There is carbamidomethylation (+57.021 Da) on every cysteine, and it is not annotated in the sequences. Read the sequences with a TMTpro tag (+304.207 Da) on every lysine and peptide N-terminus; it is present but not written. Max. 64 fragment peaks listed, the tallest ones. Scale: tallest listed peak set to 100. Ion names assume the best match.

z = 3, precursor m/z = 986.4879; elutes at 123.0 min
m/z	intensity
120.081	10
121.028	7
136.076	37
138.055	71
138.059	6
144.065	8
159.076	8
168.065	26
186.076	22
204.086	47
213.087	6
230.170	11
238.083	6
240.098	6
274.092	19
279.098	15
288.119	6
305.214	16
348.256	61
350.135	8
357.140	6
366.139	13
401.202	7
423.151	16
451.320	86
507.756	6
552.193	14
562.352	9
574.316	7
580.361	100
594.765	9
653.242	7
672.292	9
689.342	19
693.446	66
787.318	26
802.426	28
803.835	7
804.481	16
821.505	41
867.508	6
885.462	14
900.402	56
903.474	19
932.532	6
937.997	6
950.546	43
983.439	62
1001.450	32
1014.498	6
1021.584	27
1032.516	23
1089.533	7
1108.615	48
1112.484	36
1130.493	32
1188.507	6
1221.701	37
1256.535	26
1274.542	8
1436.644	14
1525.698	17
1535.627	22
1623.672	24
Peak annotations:
451.320,y1 +K
580.361,y2 +E
693.446,y3 +L
821.505,y4 +Q
950.546,y5 +E
1021.584,y6 +A
1108.615,y7 +S
1221.701,y8 +L
672.292,b3 +S(ph)AE
787.318,b4 +D
900.402,b5 +L
1001.450,b6 +T
1130.493,b7 +E
1274.542,b9 +GS
1623.672,b12 +YDA
562.352,y2-H2O
804.481,y4-NH3
932.532,y5-H2O
574.316,b3-H3PO4
689.342,b4-H3PO4
802.426,b5-H3PO4
903.474,b6-H3PO4
983.439,b6-H2O
1032.516,b7-H3PO4
1112.484,b7-H2O
1089.533,b8-H3PO4
1256.535,b9-H2O
1525.698,b12-H3PO4
159.076,internal SA
279.098,internal YD
288.119,internal TEG
350.135,internal YDA
401.202,internal LTEG
423.151,internal GSYD
136.076,immonium Y
305.214,tag ion
Candidate: S(ph)AEDLTEGSYDAILSAEQLEK
Assignment confidence: 0.99
Modifications: phosphorylation on S1
Molecular formula: C112[13C]14H204N25[15N]4O49P
Error: -1.1 ppm
Intensity explained: 70%
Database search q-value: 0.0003
Protein match: Armadillo repeat-containing protein 10 (Armc10, B1WBW4)
Residues: 43-63
Taxon: Rattus norvegicus
Order not shown by the fragments: S1-E3, G8-S9, Y10-A12

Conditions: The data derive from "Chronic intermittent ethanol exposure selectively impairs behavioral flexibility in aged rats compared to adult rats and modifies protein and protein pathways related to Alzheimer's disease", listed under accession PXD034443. The sample was sourced from Rattus norvegicus. The proteins were cleaved with trypsin. These spectra were measured on Q Exactive HF.